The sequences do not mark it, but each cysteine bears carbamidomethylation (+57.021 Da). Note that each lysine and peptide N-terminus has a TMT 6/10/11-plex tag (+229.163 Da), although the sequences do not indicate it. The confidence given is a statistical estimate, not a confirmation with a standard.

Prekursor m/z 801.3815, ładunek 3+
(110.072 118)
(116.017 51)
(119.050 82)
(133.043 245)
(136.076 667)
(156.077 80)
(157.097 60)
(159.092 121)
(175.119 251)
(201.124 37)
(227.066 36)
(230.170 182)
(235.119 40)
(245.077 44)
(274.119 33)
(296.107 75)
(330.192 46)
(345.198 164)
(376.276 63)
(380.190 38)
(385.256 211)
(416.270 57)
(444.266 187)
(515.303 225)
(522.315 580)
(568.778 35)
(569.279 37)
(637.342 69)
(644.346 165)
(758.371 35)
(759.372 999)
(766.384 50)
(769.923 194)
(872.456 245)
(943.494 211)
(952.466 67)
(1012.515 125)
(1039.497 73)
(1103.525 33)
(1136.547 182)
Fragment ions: 175.119 [y1] | 385.256 [y3] | 522.315 [y4] | 637.342 [y5] | 766.384 [y6] | 952.466 [y7] | 1039.497 [y8] | 1136.547 [y9] | 568.778 [y9++] | 345.198 [b1] | 444.266 [b2] | 515.303 [b3] | 644.346 [b4] | 759.372 [b5] | 872.456 [b6] | 943.494 [b7] | 1103.525 [b8] | 416.270 [a2] | 227.066 [int(ED-H2O)] | 235.119 [int(HP)] | 245.077 [int(ED)] | 274.119 [int(SW)] | 110.072 [imm(H)] | 133.043 [imm(C(cam))] | 136.076 [imm(Y)] | 159.092 [imm(W)] | 230.170 [tag ion] | 569.279 [y9++ isotope]
Putative peptide: DVAEDLACYPSWEDHPLR (confident, 99%)
Modifications: only the fixed ones; Mass error: +0.6 ppm; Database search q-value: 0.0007; Protein: TRPM8 channel-associated factor 2 (Tcaf2, Q921K8); Residues: 896-913; Organism: Mus musculus; Observed mass: 2401.123 Da

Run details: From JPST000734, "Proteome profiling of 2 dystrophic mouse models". Species of origin: Mus musculus. Experimental condition: strain: C57BL/6 background; material: tibialis anterior muscle; health: mixed: healthy and Duchenne muscular dystrophy models; time: 80 weeks of age; multiplexed genotypes: wild type, mdx, mdx52 (3 mice each); fraction: IEF fraction 19. The proteins were cleaved with trypsin. The fragmentation method was HCD, and the measurements were made on Q Exactive.